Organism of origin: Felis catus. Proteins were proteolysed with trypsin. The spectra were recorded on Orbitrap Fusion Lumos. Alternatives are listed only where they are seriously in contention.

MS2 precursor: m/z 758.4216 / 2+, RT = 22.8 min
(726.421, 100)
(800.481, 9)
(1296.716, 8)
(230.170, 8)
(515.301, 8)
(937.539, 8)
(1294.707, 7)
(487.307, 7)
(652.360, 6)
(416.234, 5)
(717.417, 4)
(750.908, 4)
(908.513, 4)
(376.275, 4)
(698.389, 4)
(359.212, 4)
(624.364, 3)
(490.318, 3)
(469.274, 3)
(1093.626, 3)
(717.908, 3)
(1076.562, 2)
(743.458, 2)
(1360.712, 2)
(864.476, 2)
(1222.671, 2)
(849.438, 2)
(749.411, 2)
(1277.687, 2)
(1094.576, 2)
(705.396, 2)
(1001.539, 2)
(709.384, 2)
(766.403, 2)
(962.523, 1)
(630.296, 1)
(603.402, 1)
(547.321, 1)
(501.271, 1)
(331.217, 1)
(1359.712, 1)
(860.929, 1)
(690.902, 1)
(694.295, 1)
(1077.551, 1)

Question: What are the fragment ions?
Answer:
intact tag	230.170
a1	331.217
b1	359.212
y1	376.275
b2	416.234
y7-CH4SO++	469.274
a3	487.307
y2	490.318
y7++	501.271
b3	515.301
y3	603.402
a4	624.364
b4	652.360
b5	709.384
precursor-CH4SO++	726.421
y5-CH4SO	743.458
precursor-H2O++	749.411
b6	766.403
y6-CH4SO	800.481
b7-CH4SO	849.438
y6	864.476
y7-CH4SO	937.539
b8-CH4SO	962.523
y7	1001.539
b9-CH4SO	1076.562
y9-CH4SO	1093.626

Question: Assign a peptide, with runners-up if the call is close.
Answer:
* [TMT6plex]-EGVHGGM[Oxidation]INK[TMT6plex]: confident

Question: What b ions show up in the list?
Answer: b1, b2, b3, b4, b5 and b6.